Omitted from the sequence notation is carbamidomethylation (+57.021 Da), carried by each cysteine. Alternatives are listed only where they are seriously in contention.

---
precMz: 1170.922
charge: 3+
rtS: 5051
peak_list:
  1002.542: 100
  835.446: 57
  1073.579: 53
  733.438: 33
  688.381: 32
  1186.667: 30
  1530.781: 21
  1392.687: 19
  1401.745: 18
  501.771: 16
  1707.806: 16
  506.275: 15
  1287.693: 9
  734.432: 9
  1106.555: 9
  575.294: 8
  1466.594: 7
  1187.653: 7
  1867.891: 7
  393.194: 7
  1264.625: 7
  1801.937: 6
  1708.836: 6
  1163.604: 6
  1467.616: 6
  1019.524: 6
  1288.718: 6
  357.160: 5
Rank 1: DGRVFIFPSSGTGAWESAIENTLAVGDKVLMSR (prob. 0.90)
Cleavages seen: 12 of 32
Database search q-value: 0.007
Protein: Serine--glyoxylate aminotransferase (SAMN04488557_3114, A0A1I7NRR5)
Residues whose order the peaks leave open: D1-F5, P8-S9, G13-A14, W15-E16, S17-D27, K28-V29, M31-R33
Peak assignments:
- y3, 393.194
- y4, 506.275
- b5, 575.294
- b6, 688.381
- y6, 733.438
- b7, 835.446
- b9, 1019.524
- b10, 1106.555
- b11, 1163.604
- b12, 1264.625
- b14, 1392.687
- b16, 1707.806

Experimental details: Source organism: Hyphomicrobium sp. MC8b. Sample conditions: strain: MC8b; material: cells; medium: mineral minimal medium; time: exponential phase; genome: PRJEB40967. Proteolysis: trypsin. The spectra were recorded on Q Exactive HF.